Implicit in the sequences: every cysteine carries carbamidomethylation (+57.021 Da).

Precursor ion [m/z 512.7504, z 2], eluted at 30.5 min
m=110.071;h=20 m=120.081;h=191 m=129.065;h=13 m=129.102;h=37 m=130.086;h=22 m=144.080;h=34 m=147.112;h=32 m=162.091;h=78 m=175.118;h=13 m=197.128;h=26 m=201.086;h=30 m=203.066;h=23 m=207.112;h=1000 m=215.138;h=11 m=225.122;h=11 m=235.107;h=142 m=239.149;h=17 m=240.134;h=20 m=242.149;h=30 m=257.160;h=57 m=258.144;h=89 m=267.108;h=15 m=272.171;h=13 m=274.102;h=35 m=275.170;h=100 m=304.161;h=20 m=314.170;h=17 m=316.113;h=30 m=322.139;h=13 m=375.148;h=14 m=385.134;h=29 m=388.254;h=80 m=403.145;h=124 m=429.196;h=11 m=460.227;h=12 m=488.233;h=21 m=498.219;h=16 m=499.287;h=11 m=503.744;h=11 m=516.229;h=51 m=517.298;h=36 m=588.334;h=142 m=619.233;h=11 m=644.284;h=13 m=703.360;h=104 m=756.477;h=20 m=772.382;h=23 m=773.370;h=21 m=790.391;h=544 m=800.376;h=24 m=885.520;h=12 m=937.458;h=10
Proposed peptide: SFSDAEIQK (confidence 99%)
Mods: none
Theoretical neutral mass: 1023.4873 Da
Protein match: Carbohydrate sulfotransferase 10 (CHST10, O43529)
Residues: 169-177
What each peak is:
| m/z | ion |
|---|---|
| 120.081 | imm F |
| 129.102 | y1-H2O |
| 130.086 | y1-NH3 |
| 147.112 | y1 |
| 201.086 | int(AE) |
| 203.066 | int(SD) |
| 207.112 | a2 |
| 235.107 | b2 |
| 242.149 | int(IQ) |
| 257.160 | y2-H2O |
| 258.144 | y2-NH3 |
| 274.102 | int(SDA) |
| 275.170 | y2 |
| 314.170 | int(AEI) |
| 316.113 | int(DAE) |
| 322.139 | b3 |
| 388.254 | y3 |
| 403.145 | int(SDAE) |
| 429.196 | int(DAEI) |
| 460.227 | y8-H2O++ |
| 499.287 | y4-H2O |
| 503.744 | precursor-H2O++ |
| 517.298 | y4 |
| 588.334 | y5 |
| 619.233 | b6-H2O |
| 703.360 | y6 |
| 772.382 | y7-H2O |
| 773.370 | y7-NH3 |
| 790.391 | y7 |
| 937.458 | y8 |

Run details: Sample species: Homo sapiens. Fragmentation method: HCD.